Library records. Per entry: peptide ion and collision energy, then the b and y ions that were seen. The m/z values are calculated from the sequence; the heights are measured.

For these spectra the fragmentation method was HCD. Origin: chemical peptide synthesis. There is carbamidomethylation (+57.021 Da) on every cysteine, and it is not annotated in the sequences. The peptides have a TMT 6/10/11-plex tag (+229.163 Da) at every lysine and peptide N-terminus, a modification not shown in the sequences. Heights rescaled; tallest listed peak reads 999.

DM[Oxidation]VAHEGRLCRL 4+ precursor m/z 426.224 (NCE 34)
132.102 | 30 "y_1"; 288.203 | 20 "y_2"; 345.197 | 490 "b_1"; 347.519 | 430 "y_8 3+"; 371.198 | 110 "y_9 3+"; 387.724 | 300 "y_6 2+"; 404.221 | 20 "y_10 3+"; 448.234 | 60 "y_3"; 452.245 | 579 "y_7 2+"; 492.233 | 480 "b_2"
493.234 | 90 "b_7 2+"; 520.775 | 999 "y_8 2+"; 556.293 | 529 "y_9 2+"; 561.318 | 50 "y_4"; 591.301 | 180 "b_3"; 605.827 | 30 "y_10 2+"; 662.338 | 50 "b_4"

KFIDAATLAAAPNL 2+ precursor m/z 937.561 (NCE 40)
132.102 | 10 "y_1"; 246.145 | 330 "y_2"; 343.198 | 529 "y_3"; 414.235 | 60 "y_4"; 587.428 | 320 "b_1"; 603.368 | 999 "b_7 2+"; 659.910 | 230 "b_8 2+"; 695.429 | 140 "b_9 2+"; 730.948 | 20 "b_10 2+"; 734.497 | 160 "b_2"
847.581 | 90 "b_3"; 962.608 | 370 "b_4"; 1033.645 | 130 "b_5"; 1104.682 | 150 "b_6"; 1205.729 | 120 "b_7"; 1318.813 | 60 "b_8"; 1389.851 | 60 "b_9"; 1460.888 | 20 "b_10"

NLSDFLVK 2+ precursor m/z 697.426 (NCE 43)
344.213 | 999 "b_1"; 376.276 | 849 "y_1"; 457.297 | 230 "b_2"; 475.344 | 320 "y_2"; 544.329 | 100 "b_3"; 588.428 | 110 "y_3"; 659.356 | 679 "b_4"; 735.497 | 170 "y_4"; 806.425 | 260 "b_5"; 850.524 | 40 "y_5"
919.509 | 180 "b_6"; 937.556 | 60 "y_6"; 1018.577 | 50 "b_7"; 1050.640 | 30 "y_7"

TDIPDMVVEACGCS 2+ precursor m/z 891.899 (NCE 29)
266.081 | 420 "y_2"; 323.102 | 150 "y_3"; 446.245 | 340 "b_2"; 483.133 | 440 "y_4"; 559.329 | 659 "b_3"; 771.409 | 380 "b_5"; 782.281 | 230 "y_7"; 902.449 | 589 "b_6"; 1001.518 | 999 "b_7"; 1100.586 | 679 "b_8"
1229.629 | 589 "b_9"; 1300.666 | 609 "b_10"; 1460.696 | 200 "b_11"

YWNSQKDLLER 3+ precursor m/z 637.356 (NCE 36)
175.119 | 949 "y_1"; 304.162 | 70 "y_2"; 393.234 | 300 "b_1"; 417.246 | 60 "y_3"; 501.811 | 30 "y_6 2+"; 530.330 | 679 "y_4"; 565.840 | 40 "y_7 2+"; 579.313 | 110 "b_2"; 609.356 | 150 "y_8 2+"; 633.356 | 110 "b_6 2+"
645.357 | 80 "y_5"; 666.378 | 90 "y_9 2+"; 690.869 | 999 "b_7 2+"; 693.356 | 130 "b_3"; 747.411 | 250 "b_8 2+"; 759.417 | 250 "y_10 2+"; 780.388 | 50 "b_4"; 803.953 | 130 "b_9 2+"; 868.475 | 300 "b_10 2+"; 908.446 | 40 "b_5"